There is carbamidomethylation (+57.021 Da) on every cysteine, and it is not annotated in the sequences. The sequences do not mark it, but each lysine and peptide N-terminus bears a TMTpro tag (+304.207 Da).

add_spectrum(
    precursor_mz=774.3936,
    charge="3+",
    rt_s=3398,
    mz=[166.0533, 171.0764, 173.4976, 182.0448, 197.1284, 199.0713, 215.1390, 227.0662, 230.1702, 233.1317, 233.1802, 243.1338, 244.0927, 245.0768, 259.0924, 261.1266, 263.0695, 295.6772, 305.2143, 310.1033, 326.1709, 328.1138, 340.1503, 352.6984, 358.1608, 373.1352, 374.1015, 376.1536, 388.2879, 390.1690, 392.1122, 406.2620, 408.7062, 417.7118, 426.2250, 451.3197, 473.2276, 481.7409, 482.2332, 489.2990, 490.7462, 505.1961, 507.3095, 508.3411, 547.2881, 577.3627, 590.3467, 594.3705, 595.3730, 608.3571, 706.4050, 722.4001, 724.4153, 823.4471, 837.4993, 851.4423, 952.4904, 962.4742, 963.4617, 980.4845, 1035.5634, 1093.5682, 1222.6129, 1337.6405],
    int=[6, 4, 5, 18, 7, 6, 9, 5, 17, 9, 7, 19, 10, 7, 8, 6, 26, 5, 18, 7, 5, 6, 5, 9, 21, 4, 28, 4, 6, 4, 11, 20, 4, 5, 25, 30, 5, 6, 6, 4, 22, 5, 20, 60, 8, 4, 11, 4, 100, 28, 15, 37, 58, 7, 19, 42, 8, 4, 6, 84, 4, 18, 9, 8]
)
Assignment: TTTNEELEDM[+15.9949]LESGK
Confidence: 99%
Modified residues: oxidation on M10 | Chemical formula: C84[13C]14H163N19[15N]4O38S | Calculated mass: 2320.1601 Da | Precursor error: -0.5 ppm | Matched intensity: 80% | Bond coverage: 14 of 14 | Protein match: Syntaxin-1B (Stx1b, P61265) | Protein positions: 158-172 | Order taken from the database: none
Annotated peaks: [(215.1390, "internal EL-CO"), (227.0662, "internal ED-H2O"), (233.1317, "internal M[+15.9949]L-CO"), (243.1338, "internal EL"), (244.0927, "internal NE"), (245.0768, "internal ED"), (259.0924, "internal EE"), (261.1266, "internal M[+15.9949]L"), (263.0695, "internal DM[+15.9949]"), (305.2143, "cleaved tag"), (340.1503, "internal LED-H2O"), (358.1608, "internal LED"), (373.1352, "internal NEE"), (374.1015, "internal EDM[+15.9949]-H2O"), (376.1536, "internal DM[+15.9949]L"), (390.1690, "internal M[+15.9949]LE"), (392.1122, "internal EDM[+15.9949]"), (406.2620, "b1"), (451.3197, "y1"), (489.2990, "b2-H2O"), (505.1961, "internal LEDM[+15.9949]"), (507.3095, "b2"), (508.3411, "y2"), (577.3627, "y3-H2O"), (590.3467, "b3-H2O"), (595.3730, "y3"), (608.3571, "b3"), (706.4050, "y4-H2O"), (722.4001, "b4"), (724.4153, "y4"), (823.4471, "a5"), (837.4993, "y5"), (851.4423, "b5"), (952.4904, "a6"), (962.4742, "b6-H2O"), (963.4617, "b6-NH3"), (980.4845, "b6"), (1035.5634, "y7-CH4SO"), (1093.5682, "b7"), (1222.6129, "b8"), (1337.6405, "b9")]

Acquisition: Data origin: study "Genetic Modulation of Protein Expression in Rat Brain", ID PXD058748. Sample: Rattus norvegicus. The sample: material: whole brain. Peptides were generated by digestion with trypsin. Instrument: Orbitrap Fusion, HCD.